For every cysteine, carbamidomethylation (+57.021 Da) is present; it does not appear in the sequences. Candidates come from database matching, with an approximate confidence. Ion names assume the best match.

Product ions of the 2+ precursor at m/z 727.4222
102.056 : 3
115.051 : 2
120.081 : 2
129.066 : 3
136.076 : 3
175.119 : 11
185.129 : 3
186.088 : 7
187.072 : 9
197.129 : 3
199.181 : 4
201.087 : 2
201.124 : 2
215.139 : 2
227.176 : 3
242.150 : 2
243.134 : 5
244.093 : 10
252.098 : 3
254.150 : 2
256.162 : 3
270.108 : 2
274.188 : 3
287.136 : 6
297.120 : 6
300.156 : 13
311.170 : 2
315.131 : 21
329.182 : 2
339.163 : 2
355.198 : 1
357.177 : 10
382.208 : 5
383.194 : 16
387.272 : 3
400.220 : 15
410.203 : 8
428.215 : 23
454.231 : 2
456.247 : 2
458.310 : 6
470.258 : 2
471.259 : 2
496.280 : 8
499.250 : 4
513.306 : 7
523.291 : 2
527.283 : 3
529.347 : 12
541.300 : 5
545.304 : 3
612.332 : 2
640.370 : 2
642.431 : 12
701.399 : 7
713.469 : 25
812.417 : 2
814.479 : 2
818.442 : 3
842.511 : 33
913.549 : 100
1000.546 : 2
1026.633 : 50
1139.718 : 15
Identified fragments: 175.12: y1 | 274.19: y2 | 387.27: y3 | 458.31: y4 | 529.35: y5 | 642.43: y6 | 713.47: y7 | 842.51: y8 | 913.55: y9 | 1026.63: y10 | 1139.72: y11 | 129.07: b2 | 186.09: b3 | 315.13: b4 | 428.22: b5 | 541.30: b6 | 612.33: b7 | 812.42: b9 | 297.12: b4-H2O | 410.20: b5-H2O | 523.29: b6-H2O | 287.14: a4 | 400.22: a5 | 513.31: a6 | 115.05: internal-GG | 185.13: internal-IA | 187.07: internal-GE | 199.18: internal-LI-CO | 201.09: internal-AE | 215.14: internal-EL-CO | 227.18: internal-LI | 243.13: internal-EL | 244.09: internal-GGE | 300.16: internal-GEL | 357.18: internal-GGEL | 102.06: imm(E)
Potential peptides:
- AGGELIAEAIAALVR (prob. 99%)
Modifications: none; Chemical formula: C64H112N18O20; Calculated monoisotopic mass: 1452.8300 Da; Error: -0.1 ppm; Intensity explained: 83%; Cleavages seen: 13 of 14; Protein: Glucosamine-6-phosphate deaminase (nagB, A0ABY3YYK0); Protein positions: 11-25; Taxon: Streptomyces rimosus; Order not shown by the fragments: A1-G2

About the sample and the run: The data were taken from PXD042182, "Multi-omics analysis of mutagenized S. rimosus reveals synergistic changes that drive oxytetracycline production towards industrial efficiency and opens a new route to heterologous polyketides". The sample under study is from Streptomyces rimosus subsp. rimosus. Digestion of the proteins employed trypsin. The instrument used was Q Exactive HF. Where isotope peaks gave a fragment's charge, it was converted to its singly charged m/z.